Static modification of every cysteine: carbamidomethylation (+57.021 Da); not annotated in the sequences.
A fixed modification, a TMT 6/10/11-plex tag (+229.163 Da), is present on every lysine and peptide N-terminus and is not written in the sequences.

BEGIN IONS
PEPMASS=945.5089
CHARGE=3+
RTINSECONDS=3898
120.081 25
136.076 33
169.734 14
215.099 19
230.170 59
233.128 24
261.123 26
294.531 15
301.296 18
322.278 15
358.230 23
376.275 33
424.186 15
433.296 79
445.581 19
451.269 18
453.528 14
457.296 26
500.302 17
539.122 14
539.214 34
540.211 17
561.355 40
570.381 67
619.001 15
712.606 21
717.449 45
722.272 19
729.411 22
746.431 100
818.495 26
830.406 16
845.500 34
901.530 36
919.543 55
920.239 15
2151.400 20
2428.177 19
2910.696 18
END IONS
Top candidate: QVLFTTPYYDNSALFVGQQGK
Match probability: 99%
Chemical formula: C126[13C]8H202N28[15N]2O37; Monoisotopic mass: 2833.5056 Da; Error: -0.3 ppm; Bond coverage: 11 of 20; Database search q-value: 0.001; Residues the ladder does not order: P7-F15, G17-Q18
Peaks accounted for:
120.081 → immonium F
136.076 → immonium Y
230.170 → tag ion
233.128 → int PY-CO
261.123 → int PY
358.230 → b1
376.275 → y1
424.186 → int PYY
433.296 → y2
457.296 → b2
539.214 → int PYYD
561.355 → y3
570.381 → b3
717.449 → b4
729.411 → y5-NH3
746.431 → y5
818.495 → b5
845.500 → y6
901.530 → b6-H2O
919.543 → b6

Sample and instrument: The protease here was trypsin.